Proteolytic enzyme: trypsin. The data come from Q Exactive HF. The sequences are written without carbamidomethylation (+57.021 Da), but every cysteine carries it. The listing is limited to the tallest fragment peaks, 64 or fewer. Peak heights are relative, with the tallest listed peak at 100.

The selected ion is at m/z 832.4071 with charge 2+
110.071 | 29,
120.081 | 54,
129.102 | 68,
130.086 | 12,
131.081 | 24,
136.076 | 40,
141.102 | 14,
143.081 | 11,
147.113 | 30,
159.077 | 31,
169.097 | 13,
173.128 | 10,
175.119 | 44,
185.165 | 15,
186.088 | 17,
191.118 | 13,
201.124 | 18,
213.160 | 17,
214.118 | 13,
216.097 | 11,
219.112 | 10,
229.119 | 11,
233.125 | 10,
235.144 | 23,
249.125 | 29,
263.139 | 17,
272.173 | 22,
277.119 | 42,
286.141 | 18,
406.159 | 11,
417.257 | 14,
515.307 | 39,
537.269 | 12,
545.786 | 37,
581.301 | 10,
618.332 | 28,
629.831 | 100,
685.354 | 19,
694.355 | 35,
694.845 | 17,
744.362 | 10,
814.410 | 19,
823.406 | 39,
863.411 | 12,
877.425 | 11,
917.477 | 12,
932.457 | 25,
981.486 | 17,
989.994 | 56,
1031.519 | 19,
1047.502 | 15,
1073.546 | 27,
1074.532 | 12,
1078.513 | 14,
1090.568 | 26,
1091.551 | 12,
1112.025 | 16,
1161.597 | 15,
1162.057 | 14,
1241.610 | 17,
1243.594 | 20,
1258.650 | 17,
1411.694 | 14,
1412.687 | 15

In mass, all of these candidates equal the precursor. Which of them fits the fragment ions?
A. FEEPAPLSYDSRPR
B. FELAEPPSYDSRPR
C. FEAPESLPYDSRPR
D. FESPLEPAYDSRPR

Option A. Totals of matched b and y ions: 12 for A, 6 for B, 7 for C and 5 for D.

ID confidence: confident, 99%
Fragment matches: y11++ at 629.831, F immonium at 120.081, y1 at 175.119, b2 at 277.119, Y immonium at 136.076, y4 at 515.307, precursor-H2O++ at 823.406, y9++ at 545.786, y12++ at 694.355, a2 at 249.125, y9-NH3 at 1073.546, y9 at 1090.568, y2 at 272.173, y12-H2O++ at 685.354, internal-LS at 201.124, y11-NH3 at 1241.610, y11 at 1258.650, y10 at 1161.597, internal-PA-CO at 141.102, internal-PA at 169.097, y7-NH3 at 863.411, y9-NH3++ at 537.269, b3 at 406.159, internal-LS-CO at 173.128, y10++ at 581.301